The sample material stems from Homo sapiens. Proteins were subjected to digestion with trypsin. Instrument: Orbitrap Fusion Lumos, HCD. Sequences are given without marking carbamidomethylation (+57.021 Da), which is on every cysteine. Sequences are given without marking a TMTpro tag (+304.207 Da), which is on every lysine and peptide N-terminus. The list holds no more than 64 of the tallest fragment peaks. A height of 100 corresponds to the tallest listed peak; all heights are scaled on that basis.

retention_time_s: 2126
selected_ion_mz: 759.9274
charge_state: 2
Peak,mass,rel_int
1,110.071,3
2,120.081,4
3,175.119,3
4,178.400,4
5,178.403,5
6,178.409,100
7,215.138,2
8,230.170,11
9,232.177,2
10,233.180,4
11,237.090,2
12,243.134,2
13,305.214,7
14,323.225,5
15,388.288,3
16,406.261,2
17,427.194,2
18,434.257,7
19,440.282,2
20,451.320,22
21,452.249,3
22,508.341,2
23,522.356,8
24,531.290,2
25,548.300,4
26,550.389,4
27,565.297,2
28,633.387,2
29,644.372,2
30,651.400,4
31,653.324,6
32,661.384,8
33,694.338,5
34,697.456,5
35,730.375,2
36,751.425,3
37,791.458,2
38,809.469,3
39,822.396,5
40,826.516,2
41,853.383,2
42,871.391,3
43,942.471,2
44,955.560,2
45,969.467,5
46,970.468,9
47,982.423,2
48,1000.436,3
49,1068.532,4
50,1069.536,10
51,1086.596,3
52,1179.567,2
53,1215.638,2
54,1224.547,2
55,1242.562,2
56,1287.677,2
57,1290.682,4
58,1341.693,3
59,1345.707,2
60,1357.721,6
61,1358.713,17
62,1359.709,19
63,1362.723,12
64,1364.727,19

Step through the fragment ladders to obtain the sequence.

The 2+ precursor at m/z 759.9274 corresponds to a neutral mass of 1517.840 Da.

Here is the y series, read from the C-terminus and starting from water plus a proton (19.018):
y1 451.320: +432.302 = K(+304.21)
y2 550.389: +99.069 = V
y3 697.456: +147.067 = F
Subtracting the last y ion from MH+: 821.39 = unidentified residues

b ladder as read from the N-terminus, with a proton (1.007) as the base:
b1 434.257: +433.250 = E with the terminal +304.21
b2 565.297: +131.040 = M
b3 694.338: +129.041 = E
b4 822.396: +128.058 = Q
b5 969.467: +147.071 = F
b6 1068.532: +99.065 = V
Mass difference, last b ion to MH+ minus H2O: 432.30 = K(+304.21)

This spectrum was matched to EMEQFVK, which has a computed mass of 1517.841 Da.

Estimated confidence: 99%
Explained peaks: y1 = 451.320; b1 = 434.257; tag ion = 305.214; b3 = 694.338; b4 = 822.396; b5 = 969.467; y3 = 697.456; imm(F) = 120.081; y2 = 550.389; b6 = 1068.532; b2 = 565.297; a1 = 406.261